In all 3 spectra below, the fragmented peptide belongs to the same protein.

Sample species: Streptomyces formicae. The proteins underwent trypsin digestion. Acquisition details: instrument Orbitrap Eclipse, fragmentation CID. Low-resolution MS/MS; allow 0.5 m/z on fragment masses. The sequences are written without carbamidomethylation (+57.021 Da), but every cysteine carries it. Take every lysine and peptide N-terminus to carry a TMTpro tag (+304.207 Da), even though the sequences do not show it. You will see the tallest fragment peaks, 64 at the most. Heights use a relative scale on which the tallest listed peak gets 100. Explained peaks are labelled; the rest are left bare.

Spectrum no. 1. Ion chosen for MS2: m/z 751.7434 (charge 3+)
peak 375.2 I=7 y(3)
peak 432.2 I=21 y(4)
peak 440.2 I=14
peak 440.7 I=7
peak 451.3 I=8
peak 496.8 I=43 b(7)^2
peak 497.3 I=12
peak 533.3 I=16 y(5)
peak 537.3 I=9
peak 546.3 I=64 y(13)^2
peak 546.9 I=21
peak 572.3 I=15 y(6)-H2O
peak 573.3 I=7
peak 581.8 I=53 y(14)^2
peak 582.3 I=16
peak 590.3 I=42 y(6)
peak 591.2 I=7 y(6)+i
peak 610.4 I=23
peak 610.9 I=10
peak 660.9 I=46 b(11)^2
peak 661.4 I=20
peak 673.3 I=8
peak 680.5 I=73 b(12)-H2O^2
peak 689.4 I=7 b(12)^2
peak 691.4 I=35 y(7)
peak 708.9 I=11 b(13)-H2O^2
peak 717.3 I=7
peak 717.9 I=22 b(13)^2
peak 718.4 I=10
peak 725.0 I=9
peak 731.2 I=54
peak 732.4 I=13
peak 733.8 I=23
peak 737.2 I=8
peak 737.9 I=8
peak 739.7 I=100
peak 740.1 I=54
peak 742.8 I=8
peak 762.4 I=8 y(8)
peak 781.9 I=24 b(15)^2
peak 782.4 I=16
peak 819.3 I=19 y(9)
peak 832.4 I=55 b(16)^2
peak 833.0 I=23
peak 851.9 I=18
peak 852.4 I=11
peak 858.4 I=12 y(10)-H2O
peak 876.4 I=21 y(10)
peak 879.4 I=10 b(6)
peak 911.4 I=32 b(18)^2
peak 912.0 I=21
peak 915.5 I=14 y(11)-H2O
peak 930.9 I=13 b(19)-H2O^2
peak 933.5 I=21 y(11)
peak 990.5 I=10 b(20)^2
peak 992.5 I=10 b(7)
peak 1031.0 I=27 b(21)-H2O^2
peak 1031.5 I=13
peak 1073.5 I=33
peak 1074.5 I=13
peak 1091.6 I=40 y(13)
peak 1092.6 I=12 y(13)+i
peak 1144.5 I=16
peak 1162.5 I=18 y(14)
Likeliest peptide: GDALAFLVAGTGGGATGTGTVR
Certainty: 0.99
Other contenders: none found

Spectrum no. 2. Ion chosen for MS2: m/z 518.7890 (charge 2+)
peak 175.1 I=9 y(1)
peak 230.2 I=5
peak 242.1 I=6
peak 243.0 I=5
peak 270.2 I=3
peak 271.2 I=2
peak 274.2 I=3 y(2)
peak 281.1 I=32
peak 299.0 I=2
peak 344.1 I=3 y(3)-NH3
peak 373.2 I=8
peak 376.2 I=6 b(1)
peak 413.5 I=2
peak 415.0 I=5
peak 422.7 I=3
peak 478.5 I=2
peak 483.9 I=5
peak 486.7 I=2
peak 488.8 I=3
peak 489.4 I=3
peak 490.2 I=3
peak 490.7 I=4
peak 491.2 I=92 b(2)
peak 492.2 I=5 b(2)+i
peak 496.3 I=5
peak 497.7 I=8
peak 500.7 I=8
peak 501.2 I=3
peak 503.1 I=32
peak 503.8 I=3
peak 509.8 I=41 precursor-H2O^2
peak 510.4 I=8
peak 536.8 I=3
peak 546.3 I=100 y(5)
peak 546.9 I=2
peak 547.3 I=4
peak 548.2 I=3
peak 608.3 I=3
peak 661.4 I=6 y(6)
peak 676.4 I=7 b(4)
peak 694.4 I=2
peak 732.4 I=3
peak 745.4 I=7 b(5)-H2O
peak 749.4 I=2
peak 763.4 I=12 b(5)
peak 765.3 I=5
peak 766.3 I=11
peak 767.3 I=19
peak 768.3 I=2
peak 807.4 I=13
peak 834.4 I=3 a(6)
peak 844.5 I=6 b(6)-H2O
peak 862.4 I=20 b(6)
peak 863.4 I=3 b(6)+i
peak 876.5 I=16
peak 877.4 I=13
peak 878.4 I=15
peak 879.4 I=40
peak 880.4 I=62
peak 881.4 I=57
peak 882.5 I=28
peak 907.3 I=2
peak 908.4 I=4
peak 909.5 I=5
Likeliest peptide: ADGQSVR
Certainty: 0.99
Other contenders: none found

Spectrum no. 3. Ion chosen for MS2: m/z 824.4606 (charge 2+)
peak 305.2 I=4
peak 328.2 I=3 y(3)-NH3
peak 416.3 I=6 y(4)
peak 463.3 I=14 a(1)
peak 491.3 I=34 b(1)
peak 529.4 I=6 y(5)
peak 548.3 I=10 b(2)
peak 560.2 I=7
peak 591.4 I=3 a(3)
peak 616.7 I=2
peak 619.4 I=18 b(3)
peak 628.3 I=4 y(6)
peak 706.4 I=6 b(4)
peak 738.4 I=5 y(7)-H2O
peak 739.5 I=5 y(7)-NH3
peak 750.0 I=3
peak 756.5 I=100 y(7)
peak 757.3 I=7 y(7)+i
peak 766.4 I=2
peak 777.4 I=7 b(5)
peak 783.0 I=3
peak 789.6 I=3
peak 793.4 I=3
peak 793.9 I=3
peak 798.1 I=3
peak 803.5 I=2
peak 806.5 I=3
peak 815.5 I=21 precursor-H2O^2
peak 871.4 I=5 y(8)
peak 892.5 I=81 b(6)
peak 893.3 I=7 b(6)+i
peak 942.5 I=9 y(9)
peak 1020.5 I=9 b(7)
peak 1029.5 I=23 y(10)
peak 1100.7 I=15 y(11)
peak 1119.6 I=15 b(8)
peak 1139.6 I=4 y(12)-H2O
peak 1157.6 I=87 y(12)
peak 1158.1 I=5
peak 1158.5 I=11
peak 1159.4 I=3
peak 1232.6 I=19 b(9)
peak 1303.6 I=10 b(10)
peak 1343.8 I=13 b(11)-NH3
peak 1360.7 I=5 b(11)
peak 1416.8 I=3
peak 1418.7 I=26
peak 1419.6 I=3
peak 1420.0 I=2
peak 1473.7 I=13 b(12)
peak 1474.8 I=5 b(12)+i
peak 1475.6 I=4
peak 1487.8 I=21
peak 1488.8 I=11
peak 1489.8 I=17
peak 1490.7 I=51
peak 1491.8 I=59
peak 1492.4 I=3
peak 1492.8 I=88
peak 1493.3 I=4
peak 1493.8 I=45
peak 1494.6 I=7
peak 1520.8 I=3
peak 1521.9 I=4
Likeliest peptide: WGASADQVIAGLR
Certainty: 0.99
Other contenders: none found

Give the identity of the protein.
Acylhydrolase (KY5_6656c, A0A291QJN2).

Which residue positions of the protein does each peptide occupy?
ADGQSVR (102-108), GDALAFLVAGTGGGATGTGTVR (113-134), WGASADQVIAGLR (480-492).

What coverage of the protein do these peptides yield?
42/590 residues (7%).